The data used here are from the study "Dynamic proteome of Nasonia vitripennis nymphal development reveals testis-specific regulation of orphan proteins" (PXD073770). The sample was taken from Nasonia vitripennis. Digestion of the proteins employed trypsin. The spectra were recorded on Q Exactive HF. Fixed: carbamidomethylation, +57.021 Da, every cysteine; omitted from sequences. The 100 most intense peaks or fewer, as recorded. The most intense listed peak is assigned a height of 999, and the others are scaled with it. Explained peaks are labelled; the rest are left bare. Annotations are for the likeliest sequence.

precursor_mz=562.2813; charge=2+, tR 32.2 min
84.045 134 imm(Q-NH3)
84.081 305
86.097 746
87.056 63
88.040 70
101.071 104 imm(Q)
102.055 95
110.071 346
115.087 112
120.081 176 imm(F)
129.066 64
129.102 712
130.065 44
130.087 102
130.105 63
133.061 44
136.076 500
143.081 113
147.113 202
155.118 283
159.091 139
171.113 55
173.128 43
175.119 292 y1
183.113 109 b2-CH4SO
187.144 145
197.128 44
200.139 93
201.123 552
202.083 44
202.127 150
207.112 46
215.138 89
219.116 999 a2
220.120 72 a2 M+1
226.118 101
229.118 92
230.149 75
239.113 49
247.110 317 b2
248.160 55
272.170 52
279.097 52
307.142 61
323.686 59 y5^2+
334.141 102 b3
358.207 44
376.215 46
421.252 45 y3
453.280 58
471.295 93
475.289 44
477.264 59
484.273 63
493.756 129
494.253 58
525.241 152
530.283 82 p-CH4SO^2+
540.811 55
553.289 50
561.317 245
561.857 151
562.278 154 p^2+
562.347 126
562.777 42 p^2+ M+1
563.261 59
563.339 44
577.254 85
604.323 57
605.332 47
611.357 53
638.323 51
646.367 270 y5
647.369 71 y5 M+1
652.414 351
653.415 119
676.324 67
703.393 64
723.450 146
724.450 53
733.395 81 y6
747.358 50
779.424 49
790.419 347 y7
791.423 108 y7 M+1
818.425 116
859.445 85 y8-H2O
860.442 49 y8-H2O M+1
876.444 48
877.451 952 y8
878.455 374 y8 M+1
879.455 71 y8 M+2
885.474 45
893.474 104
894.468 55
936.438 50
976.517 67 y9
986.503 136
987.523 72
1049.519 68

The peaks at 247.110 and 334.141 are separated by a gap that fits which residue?
They sit 87.031 apart, and that matches serine (S) (residue mass 87.032).

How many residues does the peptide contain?
Residues: 10.

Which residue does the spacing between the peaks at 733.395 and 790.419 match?
The peaks are 57.024 apart, matching glycine (G) with residue mass 57.021.

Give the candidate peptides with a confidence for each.
1) M(ox)VSGSPQFVR, 0.99
Another precursor seems to contribute: KDGSHILAETQSLCK (3+), giving y1 (147.11), y2 (307.14), b5 (525.24), b6 (638.32), y8 (936.44), y9 (1049.52)